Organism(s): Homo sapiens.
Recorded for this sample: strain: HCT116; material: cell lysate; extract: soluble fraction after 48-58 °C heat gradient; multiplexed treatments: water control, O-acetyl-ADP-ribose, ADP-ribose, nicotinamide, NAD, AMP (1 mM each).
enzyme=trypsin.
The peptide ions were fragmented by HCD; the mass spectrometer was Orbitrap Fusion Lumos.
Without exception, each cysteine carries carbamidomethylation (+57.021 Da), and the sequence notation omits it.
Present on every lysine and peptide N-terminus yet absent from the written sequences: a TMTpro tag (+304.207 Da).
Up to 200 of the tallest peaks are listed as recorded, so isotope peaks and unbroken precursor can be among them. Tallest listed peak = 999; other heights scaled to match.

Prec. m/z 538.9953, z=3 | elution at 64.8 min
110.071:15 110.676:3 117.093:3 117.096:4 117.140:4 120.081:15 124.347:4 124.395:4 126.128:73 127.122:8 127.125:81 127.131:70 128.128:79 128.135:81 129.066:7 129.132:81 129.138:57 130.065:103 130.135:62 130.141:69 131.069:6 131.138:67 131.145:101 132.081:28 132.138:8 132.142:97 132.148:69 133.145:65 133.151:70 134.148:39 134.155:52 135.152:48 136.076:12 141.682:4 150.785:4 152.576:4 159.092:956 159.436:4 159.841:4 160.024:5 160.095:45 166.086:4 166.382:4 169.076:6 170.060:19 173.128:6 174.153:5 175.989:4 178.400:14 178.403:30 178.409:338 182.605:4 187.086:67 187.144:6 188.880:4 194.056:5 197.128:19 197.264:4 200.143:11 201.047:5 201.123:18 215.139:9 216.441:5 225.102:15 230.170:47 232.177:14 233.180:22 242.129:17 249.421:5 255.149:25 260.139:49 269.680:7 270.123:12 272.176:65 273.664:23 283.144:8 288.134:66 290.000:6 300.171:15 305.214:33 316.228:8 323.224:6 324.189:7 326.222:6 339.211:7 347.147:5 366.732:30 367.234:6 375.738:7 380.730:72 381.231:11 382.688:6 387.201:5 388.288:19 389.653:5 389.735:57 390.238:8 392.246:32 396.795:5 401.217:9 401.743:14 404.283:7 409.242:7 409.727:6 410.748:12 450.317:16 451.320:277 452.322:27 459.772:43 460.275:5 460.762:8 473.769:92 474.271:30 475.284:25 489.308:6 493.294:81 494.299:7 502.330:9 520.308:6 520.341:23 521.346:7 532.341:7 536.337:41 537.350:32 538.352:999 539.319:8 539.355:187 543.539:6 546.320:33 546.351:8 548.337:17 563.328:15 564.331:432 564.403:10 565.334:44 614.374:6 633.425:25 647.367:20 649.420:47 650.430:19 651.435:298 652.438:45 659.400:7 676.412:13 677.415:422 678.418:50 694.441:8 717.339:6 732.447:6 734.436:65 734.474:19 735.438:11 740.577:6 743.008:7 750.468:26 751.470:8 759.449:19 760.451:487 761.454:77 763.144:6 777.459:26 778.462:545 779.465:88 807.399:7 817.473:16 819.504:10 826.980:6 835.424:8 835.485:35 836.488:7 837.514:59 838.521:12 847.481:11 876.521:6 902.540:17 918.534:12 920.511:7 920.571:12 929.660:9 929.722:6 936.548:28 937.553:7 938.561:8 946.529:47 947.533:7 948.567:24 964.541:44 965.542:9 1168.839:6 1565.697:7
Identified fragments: 126.128 [tag reporter]; 127.122 [tag reporter]; 127.125 [tag reporter]; 127.131 [tag reporter]; 128.128 [tag reporter]; 128.135 [tag reporter]; 129.132 [tag reporter]; 129.138 [tag reporter]; 130.135 [tag reporter]; 130.141 [tag reporter]; 131.138 [tag reporter]; 131.145 [tag reporter]; 132.138 [tag reporter]; 132.142 [tag reporter]; 132.148 [tag reporter]; 133.145 [tag reporter]; 133.151 [tag reporter]; 134.148 [tag reporter]; 134.155 [tag reporter]; 135.152 [tag reporter]; 159.092 [imm W]; 173.128 [internal LS-28]; 187.144 [internal LT-28]; 197.128 [internal LT-18]; 201.123 [internal LS]; 215.139 [internal LT]; 260.139 [internal TW-28]; 269.680 [y(2)^2]; 270.123 [internal TW-18]; 272.176 [internal WL-28]; 288.134 [internal TW]; 300.171 [internal WL]; 305.214 [tag ion]; 326.222 [y(3)^2]; 387.201 [internal WLS]; 392.246 [b(1)]; 401.217 [internal LTW]; 410.748 [y(4)-17^2]; 451.320 [y(1)]; 452.322 [y(1)+i]; 475.284 [b(2)-18]; 493.294 [b(2)]; 494.299 [b(2)+i]; 520.341 [y(2)-18]; 521.346 [y(2)-18+i]; 536.337 [a(3)]; 546.320 [b(3)-18]; 564.331 [b(3)]; 565.334 [b(3)+i]; 633.425 [y(3)-18]; 649.420 [a(4)]; 651.435 [y(3)]; 652.438 [y(3)+i]; 659.400 [b(4)-18]; 677.415 [b(4)]; 678.418 [b(4)+i]; 750.468 [a(5)]; 751.470 [a(5)+i]; 760.451 [b(5)-18]; 761.454 [b(5)-18+i]; 778.462 [b(5)]; 779.465 [b(5)+i]; 819.504 [y(4)-18]; 837.514 [y(4)]; 838.521 [y(4)+i]; 936.548 [a(6)]; 937.553 [a(6)+i]; 938.561 [y(5)]; 946.529 [b(6)-18]; 947.533 [b(6)-18+i]; 964.541 [b(6)]; 965.542 [b(6)+i]
Best candidate: STALTWLSK
Probability: 99%
Monoisotopic mass: 1613.9638 Da
Precursor error: +0.2 ppm
Explained intensity: 65%
Cleavages seen: 8 of 8
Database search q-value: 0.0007
Measured neutral mass: 1613.964 Da
Residues the ladder does not order: none